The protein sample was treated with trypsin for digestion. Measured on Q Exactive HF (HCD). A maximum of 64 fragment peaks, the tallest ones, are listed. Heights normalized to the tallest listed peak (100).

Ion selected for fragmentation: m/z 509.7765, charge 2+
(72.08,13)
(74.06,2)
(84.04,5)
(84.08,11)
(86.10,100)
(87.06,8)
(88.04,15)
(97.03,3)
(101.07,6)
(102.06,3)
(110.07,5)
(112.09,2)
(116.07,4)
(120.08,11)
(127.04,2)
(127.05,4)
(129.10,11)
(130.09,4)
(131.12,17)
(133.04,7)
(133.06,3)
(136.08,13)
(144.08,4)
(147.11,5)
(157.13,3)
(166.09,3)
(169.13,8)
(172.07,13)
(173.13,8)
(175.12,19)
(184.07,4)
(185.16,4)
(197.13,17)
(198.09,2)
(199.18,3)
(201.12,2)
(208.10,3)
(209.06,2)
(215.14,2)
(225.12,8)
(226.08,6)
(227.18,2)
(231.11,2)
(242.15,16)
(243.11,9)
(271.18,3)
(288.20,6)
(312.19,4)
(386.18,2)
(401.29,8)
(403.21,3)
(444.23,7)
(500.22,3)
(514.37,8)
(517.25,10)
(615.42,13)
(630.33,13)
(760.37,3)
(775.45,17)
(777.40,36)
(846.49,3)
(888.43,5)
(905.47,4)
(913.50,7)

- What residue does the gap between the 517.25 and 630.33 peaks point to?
  The difference is 113.08, which corresponds to leucine or isoleucine (L/I), residue mass 113.08.

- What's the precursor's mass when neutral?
  1017.538 Da, found by subtracting 1.00728 from the m/z and multiplying the difference by 2.

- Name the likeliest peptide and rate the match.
  IQFLNNNR (prob. 0.99)

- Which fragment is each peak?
  86.10 imm L/I; 777.40 y6; 175.12 y1; 242.15 b2; 630.33 y5; 120.08 imm F; 517.25 y4; 87.06 imm N; 225.12 b2-NH3; 101.07 imm Q; 888.43 y7-NH3; 84.04 imm Q-NH3; 905.47 y7; 500.22 y4-NH3; 403.21 y3; 760.37 y6-NH3; 112.09 imm R-NH3; 386.18 y3-NH3

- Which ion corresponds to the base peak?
  m/z 86.10 is assigned as imm L/I, that is, the immonium ion of leucine or isoleucine.